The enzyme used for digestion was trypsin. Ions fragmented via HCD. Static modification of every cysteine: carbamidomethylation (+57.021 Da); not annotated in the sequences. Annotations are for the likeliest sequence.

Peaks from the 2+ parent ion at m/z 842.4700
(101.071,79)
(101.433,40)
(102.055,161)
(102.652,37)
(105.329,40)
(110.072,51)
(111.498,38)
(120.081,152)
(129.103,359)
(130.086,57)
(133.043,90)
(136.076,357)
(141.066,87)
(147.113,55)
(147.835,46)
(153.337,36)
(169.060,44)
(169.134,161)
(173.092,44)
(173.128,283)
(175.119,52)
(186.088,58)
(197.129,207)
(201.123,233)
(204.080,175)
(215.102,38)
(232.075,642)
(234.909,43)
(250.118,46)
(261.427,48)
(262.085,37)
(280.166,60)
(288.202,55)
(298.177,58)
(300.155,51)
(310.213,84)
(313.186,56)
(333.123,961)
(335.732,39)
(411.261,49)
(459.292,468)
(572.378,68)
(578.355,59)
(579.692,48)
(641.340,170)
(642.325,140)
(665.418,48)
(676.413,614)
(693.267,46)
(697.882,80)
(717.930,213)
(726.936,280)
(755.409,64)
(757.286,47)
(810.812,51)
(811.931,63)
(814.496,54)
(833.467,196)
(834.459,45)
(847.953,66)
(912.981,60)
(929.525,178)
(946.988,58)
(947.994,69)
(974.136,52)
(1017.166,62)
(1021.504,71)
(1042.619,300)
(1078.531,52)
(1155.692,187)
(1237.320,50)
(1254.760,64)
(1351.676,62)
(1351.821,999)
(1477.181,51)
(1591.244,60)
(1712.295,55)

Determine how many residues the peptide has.
15 amino acid residues.

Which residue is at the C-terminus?
K, lysine.

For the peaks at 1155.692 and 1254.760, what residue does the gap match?
The gap amounts to 99.068; the matching residue is valine (V) at residue mass 99.068.

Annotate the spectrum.
147.113 [y1+], 459.292 [y4+], 572.378 [y5+], 814.496 [y7+], 929.525 [y8+], 1042.619 [y9+], 1155.692 [y10+], 578.355 [y10++], 1254.760 [y11+], 1351.821 [y12+], 676.413 [y12++], 726.936 [y13++], 232.075 [b2+], 333.123 [b3+], 642.325 [b6+], 755.409 [b7+], 129.103 [y1-H2O+], 130.086 [y1-NH3+], 717.930 [y13-H2O++], 133.043 [a1+], 204.080 [a2+], 833.467 [precursor-H2O++], 169.134 [int(PV-CO)], 173.092 [int(AT)], 197.129 [int(PV)], 280.166 [int(TPV-H2O)], 298.177 [int(TPV)], 310.213 [int(PVI)], 313.186 [int(PSK)], 411.261 [int(TPVI)], 102.055 [immonium E]

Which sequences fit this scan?
CATPVIIDEILPSKK
Match confidence: 0.99